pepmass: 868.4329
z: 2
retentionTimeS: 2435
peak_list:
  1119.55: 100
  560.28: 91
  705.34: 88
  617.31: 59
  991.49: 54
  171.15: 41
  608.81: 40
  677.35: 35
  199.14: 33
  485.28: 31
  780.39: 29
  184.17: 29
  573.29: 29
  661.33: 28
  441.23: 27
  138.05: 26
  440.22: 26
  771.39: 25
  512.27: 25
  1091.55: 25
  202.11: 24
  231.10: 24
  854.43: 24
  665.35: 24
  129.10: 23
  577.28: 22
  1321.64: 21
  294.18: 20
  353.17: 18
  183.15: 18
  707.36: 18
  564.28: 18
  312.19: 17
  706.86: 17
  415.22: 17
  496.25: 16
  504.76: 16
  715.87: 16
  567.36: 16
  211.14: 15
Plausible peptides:
#1 VVTDPRADHQPLTEAS | secure
Modifications: none
Molecular formula: C73H118N22O27
Calculated mass: 1734.8537 Da
Share of listed intensity explained: 78%
Neutral mass: 1734.851 Da
Fragment matches: 171.15 a2; 183.15 int(PL-CO); 199.14 b2; 211.14 int(PL); 231.10 int(TE); 294.18 int(PLT-H2O); 312.19 int(PLT); 415.22 b4; 440.22 int(DPRA); 441.23 int(PLTE); 496.25 b9 2+; 512.27 b5; 560.28 b10 2+; 577.28 int(PRADH); 608.81 b11 2+; 617.31 y6; 661.33 y12 2+; 665.35 b12 2+; 705.34 int(PRADHQ); 706.86 b13-H2O 2+; 707.36 b13-NH3 2+; 715.87 b13 2+; 771.39 b14-H2O 2+; 780.39 b14 2+; 854.43 b8; 991.49 b9; 1091.55 a10; 1119.55 b10; 1321.64 y12

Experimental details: Organism: Homo sapiens. The sample: material: tumor tissue; clinical group: clear cell renal cell carcinoma; extract: HLA class II peptides (Tü39 and L243 immunoprecipitation). These are peptides measured without any protease digest. Data were collected with HCD fragmentation on LTQ Orbitrap.